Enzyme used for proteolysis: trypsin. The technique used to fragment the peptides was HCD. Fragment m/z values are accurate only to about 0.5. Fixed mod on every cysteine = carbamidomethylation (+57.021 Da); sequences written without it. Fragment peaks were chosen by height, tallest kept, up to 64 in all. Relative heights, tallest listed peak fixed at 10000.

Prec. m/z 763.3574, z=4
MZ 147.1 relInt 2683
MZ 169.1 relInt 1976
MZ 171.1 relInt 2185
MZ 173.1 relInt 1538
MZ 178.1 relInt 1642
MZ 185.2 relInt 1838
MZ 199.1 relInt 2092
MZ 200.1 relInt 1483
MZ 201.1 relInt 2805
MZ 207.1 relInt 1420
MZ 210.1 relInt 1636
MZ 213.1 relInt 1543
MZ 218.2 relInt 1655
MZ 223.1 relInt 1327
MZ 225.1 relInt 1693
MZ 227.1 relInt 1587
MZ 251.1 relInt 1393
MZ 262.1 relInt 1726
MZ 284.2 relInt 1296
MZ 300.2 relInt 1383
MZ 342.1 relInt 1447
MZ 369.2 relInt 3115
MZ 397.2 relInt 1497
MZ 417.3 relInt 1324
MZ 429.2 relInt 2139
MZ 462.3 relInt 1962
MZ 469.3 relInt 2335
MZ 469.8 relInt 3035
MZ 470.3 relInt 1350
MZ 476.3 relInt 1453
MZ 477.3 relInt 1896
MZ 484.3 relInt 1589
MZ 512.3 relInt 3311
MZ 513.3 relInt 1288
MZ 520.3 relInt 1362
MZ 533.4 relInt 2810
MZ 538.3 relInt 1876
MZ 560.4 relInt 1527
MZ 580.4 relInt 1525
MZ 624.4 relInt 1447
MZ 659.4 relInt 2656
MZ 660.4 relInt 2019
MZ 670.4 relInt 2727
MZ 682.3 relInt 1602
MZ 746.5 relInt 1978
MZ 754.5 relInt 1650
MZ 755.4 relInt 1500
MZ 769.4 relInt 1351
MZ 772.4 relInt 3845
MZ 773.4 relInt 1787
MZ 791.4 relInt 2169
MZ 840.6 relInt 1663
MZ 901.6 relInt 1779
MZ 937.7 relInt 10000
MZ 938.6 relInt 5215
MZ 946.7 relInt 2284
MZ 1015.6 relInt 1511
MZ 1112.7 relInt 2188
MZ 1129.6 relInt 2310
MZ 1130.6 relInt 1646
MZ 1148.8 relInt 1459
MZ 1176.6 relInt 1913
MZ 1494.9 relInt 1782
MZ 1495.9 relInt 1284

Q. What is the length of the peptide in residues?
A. It has 28 residues.

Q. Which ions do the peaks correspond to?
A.
ion	m/z
y1 +K	147.1
y2 +A	218.2
y5 +SAT	477.3
y6 +M[Oxidation]	624.4
y11	1176.6
b2 +DP	213.1
b3 +E	342.1
b5 +GL	512.3
b6 +F	659.4
b7 +L	772.4
b9 +QD	1015.6
b10 +N	1129.6
b17^2	937.7
y14-18^2	746.5
a2	185.2
a5	484.3
b7-18 or y21-18^3	754.5
b5 M+1	513.3
b7 M+1	773.4
b10 M+1	1130.6

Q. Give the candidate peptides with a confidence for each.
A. DPEGLFLQDNIVAEFSVDENGHM[Oxidation]SATAK (98%)

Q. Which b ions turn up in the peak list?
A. b2, b3, b5, b6, b7, b9, b10 and b17.

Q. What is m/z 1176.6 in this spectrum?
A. The peak at m/z 1176.6 is the ion y11, which here means the last 11 residues (DENGHMSATAK), charge 1+.